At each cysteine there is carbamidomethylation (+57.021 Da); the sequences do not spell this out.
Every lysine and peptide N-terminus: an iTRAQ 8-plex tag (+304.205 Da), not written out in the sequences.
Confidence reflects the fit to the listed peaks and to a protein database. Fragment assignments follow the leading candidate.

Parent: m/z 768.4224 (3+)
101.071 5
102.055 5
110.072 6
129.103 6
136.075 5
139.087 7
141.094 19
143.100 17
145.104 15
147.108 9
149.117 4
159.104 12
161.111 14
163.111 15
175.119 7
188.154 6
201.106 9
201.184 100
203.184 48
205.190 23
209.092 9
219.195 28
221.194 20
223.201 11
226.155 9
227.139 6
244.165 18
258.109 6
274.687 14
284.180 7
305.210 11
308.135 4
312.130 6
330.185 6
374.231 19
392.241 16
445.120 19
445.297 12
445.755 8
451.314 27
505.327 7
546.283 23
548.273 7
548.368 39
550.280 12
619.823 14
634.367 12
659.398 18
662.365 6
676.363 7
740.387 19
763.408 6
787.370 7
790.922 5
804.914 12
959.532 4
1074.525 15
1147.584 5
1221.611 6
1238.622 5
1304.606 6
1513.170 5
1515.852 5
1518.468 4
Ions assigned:
| m/z | ion |
|---|---|
| 451.314 | y1+ +K |
| 548.368 | y2+ +P |
| 274.687 | y2++ |
| 392.241 | b1+ +S |
| 505.327 | b2+ +L |
| 634.367 | b3+ +E |
| 763.408 | b4+ +E |
| 546.283 | b7++ +GRD |
| 1238.622 | b8+ +F |
| 619.823 | b8++ |
| 676.363 | b9++ +I |
| 740.387 | b10++ +Q |
| 804.914 | b11++ +E |
| 1074.525 | b7-NH3+ |
| 1221.611 | b8-NH3+ |
| 101.071 | immonium Q |
| 102.055 | immonium E |
| 305.210 | whole tag |
Candidates, best first:
1. SLEEGRDFIQEFPK, probability 99%
PTMs: only the fixed ones | Monoisotopic mass: 2302.2419 Da | Error: +1.5 ppm | Explained intensity: 29% | Order taken from the database: G5-D7

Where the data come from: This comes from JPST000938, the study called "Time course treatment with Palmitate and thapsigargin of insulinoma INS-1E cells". The sample was sourced from Rattus rattus. Experimental condition: material: INS-1E insulinoma cells; strain: INS-1E. Enzyme used for proteolysis: trypsin. Spectra from LTQ Orbitrap Velos, fragmentation method HCD.